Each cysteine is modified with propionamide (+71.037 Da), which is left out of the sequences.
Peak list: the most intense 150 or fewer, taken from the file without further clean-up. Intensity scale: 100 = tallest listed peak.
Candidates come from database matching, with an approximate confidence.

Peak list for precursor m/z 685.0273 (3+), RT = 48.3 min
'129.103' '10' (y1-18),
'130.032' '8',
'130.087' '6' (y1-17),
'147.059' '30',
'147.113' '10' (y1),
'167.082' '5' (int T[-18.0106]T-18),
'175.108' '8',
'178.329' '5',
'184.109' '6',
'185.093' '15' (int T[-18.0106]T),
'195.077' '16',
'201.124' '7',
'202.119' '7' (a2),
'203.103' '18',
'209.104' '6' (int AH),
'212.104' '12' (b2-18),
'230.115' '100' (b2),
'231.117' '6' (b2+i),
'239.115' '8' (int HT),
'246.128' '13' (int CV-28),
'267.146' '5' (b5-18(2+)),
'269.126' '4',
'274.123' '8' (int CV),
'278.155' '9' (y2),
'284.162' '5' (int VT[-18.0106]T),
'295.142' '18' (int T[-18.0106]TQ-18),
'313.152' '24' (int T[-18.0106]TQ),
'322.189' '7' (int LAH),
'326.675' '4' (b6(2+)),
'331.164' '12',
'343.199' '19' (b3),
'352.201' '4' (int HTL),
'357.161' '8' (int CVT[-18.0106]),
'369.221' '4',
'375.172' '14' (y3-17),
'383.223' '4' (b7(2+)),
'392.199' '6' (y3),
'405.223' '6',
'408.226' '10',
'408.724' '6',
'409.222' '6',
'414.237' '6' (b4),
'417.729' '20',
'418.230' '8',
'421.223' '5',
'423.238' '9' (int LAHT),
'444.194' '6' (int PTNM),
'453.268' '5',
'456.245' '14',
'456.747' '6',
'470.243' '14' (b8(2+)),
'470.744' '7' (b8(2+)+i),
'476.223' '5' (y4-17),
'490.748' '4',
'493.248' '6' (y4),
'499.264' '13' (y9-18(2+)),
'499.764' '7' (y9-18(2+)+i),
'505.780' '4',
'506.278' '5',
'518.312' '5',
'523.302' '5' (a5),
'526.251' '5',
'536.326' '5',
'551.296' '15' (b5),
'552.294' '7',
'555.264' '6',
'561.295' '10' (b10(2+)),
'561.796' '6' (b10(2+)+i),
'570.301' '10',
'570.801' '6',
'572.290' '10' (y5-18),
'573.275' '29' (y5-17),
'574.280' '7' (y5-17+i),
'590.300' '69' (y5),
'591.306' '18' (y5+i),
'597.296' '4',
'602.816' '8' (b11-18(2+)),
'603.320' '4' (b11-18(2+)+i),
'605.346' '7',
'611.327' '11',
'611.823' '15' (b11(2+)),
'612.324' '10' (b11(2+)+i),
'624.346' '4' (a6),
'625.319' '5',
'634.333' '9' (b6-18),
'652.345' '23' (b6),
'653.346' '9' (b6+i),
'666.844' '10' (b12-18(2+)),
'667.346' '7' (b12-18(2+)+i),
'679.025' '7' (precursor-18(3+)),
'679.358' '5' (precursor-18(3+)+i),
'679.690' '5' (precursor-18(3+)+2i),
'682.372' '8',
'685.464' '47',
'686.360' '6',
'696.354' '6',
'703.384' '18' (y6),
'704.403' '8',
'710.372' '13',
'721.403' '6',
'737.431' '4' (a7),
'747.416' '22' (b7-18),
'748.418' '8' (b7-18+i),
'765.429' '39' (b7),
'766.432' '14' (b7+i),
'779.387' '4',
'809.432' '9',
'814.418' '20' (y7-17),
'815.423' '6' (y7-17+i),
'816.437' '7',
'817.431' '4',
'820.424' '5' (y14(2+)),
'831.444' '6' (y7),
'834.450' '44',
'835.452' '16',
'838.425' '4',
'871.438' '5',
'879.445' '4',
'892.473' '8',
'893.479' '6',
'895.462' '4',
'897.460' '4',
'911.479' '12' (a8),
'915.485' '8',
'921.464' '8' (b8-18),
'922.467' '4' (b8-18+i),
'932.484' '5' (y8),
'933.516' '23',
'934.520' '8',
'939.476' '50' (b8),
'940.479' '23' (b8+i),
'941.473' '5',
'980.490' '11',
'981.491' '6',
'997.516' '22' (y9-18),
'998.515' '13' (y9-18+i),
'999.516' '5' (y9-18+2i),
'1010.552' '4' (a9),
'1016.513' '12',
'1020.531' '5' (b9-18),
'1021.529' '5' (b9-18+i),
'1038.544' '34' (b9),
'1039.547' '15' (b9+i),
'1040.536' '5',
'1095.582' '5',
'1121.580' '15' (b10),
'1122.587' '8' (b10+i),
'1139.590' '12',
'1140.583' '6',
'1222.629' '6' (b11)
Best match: TQLAHTLCVT[-18.0106]TQLPTNMK
Confidence: likely
Close rivals: TQLAHTLCVTT[-18.0106]QLPTNMK (unlikely)
Same sequence; the site is what is uncertain.
Observed mass: 2052.060 Da

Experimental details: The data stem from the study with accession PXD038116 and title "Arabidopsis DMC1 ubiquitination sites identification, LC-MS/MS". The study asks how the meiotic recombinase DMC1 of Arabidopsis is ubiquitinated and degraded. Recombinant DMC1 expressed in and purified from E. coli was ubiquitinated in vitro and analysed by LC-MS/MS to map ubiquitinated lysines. In vitro ubiquitinated recombinant DMC1 reduced with DTT, alkylated with acrylamide, FASP trypsin digestion; nanoLC (EASY-nLC 1200, C18) on Orbitrap Fusion Lumos, data-dependent HCD MS/MS. The protein sample was treated with trypsin for digestion. Instrument | Orbitrap Fusion Lumos.